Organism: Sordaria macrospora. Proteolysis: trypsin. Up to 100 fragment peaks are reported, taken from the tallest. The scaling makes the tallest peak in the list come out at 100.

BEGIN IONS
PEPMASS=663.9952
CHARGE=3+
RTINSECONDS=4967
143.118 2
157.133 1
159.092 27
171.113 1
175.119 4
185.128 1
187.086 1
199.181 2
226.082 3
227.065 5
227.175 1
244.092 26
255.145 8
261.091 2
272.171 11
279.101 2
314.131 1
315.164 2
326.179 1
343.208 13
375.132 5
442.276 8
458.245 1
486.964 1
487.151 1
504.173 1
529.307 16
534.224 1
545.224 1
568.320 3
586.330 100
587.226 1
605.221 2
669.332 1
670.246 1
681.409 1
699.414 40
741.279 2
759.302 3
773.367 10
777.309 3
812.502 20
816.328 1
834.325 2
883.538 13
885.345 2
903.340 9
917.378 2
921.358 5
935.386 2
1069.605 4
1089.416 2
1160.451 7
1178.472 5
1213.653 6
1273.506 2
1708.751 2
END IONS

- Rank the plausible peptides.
  DQMETTAGSWALLGSVAPR (confident, 99%)

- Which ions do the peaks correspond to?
  * 143.118 = int(LG-28)
* 157.133 = int(AL-28)
* 159.092 = Imm-W
* 171.113 = int(LG)
* 175.119 = y1
* 185.128 = int(AL)
* 199.181 = int(LL-28)
* 226.082 = b2-18
* 227.065 = b2-17
* 227.175 = int(LL)
* 244.092 = b2
* 255.145 = y2-17
* 261.091 = int(ME)
* 272.171 = y2
* 315.164 = int(GSVA)
* 326.179 = y3-17
* 343.208 = y3
* 375.132 = b3
* 442.276 = y4
* 487.151 = b4-17
* 504.173 = b4
* 529.307 = y5
* 568.320 = y6-18
* 586.330 = y6
* 605.221 = b5
* 681.409 = y7-18
* 699.414 = y7
* 759.302 = b7-18
* 777.309 = b7
* 812.502 = y8
* 816.328 = b8-18
* 834.325 = b8
* 883.538 = y9
* 903.340 = b9-18
* 921.358 = b9
* 1069.605 = y10
* 1089.416 = b10-18
* 1160.451 = b11-18
* 1178.472 = b11
* 1213.653 = y12

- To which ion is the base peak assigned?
  m/z 586.330 is due to y6, that is, the last 6 residues (GSVAPR), charge 1+.

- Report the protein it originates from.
  Amidase domain-containing protein (SMACR_00040, A0A8S8ZLD5), residues 136 to 154.

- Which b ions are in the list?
  b2, b3, b4, b5, b7, b8, b9 and b11.

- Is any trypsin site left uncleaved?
  Missed sites: 0.